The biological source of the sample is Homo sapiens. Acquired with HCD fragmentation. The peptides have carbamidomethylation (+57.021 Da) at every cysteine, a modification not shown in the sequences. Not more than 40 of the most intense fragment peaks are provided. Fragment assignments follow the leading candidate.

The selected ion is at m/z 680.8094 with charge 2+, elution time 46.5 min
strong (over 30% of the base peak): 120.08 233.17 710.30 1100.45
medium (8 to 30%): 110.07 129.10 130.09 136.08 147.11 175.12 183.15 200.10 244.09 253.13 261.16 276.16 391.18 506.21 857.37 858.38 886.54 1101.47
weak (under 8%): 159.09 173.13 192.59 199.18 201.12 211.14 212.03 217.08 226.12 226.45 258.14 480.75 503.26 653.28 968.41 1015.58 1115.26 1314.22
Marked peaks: 147.11 y1; 276.16 y2; 391.18 y3; 506.21 y4; 653.28 y5; 710.30 y6; 857.37 y7; 1100.45 y9; 261.16 b2; 129.10 y1-H2O; 130.09 y1-NH3; 258.14 y2-H2O; 968.41 y8-NH3; 233.17 a2; 244.09 internal-DQ; 120.08 imm. F
Call: FIDQFGFN(deam)DEK (very strong)
Elemental formula: C63H85N13O21
Calculated mass: 1359.5983 Da
Error: +4.4 ppm
Share of listed intensity explained: 70%
Backbone bonds with an ion: 8 of 10
Neutral mass: 1359.604 Da
Order not shown by the fragments: F1-I2, D3-Q4